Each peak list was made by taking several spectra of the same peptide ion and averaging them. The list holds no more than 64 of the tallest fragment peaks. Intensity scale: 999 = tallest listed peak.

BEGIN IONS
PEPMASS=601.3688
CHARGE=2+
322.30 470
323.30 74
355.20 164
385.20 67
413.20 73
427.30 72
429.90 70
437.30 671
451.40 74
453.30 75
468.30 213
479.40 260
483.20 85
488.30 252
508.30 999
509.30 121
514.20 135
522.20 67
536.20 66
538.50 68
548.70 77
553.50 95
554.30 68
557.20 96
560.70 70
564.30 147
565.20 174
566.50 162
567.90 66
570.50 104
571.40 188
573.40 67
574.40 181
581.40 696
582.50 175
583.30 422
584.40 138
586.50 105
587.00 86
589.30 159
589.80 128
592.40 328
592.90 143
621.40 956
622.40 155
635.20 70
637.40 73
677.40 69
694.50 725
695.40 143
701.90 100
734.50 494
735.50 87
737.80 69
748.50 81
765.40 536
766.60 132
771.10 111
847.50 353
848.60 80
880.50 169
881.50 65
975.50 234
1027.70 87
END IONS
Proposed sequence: LLQLILADFR - 99%
Modified residues: none | Elemental formula: C57H96N14O14 | Explained intensity: 68% | Protein: Probable nucleolar pre-ribosomal-associated protein 2 (urb2, Q09804) | Species: Schizosaccharomyces pombe | Order not shown by the fragments: none
Ion assignments:
y(2) 322.30
b(3) 355.20
y(3) 437.30
b(4)-NH3 451.40
b(4) 468.30
y(8)^2+ 488.30
y(4) 508.30
y(4) 13C 509.30
b(5)-NH3 564.30
b(5) 581.40
b(5) 13C 582.50
p-H2O^2+ 592.40
y(5) 621.40
y(5) 13C 622.40
b(6)-NH3 677.40
b(6) 694.50
b(6) 13C 695.40
y(6) 734.50
y(6) 13C 735.50
b(7)-NH3 748.50
b(7) 765.40
b(7) 13C 766.60
y(7) 847.50
y(7) 13C 848.60
b(8) 880.50
b(8) 13C 881.50
y(8) 975.50
b(9) 1027.70

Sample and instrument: Derived from Schizosaccharomyces pombe. Fragment ions were generated by CID. Fragment m/z values are accurate only to about 0.5.